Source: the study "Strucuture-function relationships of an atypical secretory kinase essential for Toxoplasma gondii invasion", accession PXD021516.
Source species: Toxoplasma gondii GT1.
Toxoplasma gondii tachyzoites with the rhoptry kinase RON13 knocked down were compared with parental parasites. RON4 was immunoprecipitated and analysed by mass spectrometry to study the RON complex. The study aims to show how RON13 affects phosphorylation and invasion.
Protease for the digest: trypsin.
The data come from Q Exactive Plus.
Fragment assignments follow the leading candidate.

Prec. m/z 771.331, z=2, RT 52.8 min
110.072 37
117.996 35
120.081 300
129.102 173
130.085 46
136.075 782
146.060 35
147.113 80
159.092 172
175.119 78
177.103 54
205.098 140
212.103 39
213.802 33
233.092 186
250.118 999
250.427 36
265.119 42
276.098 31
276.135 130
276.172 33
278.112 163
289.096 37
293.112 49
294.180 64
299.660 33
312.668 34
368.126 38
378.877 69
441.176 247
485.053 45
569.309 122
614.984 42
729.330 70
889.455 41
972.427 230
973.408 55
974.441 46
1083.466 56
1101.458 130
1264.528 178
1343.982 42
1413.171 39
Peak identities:
mz,ion
147.113,y1
294.180,y2
569.309,y4
729.330,y5
972.427,y7
1101.458,y8
1264.528,y9
278.112,b2
441.176,b3
129.102,y1-H2O
130.085,y1-NH3
1083.466,y8-H2O
250.118,a2
265.119,internal-YE-CO
289.096,internal-C(cam)Q
293.112,internal-YE
120.081,immonium F
136.075,immonium Y
159.092,immonium W
Sequences that fit: {"NYYEGWC(cam)QFFK": "99%"}
Chemical formula: C74H92N16O19S
Monoisotopic mass: 1540.6445 Da
Intensity explained: 74%
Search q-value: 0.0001
Organism: Toxoplasma gondii
Observed mass: 1540.647 Da
Order taken from the database: N1-Y2, G5-W6, Q8-F9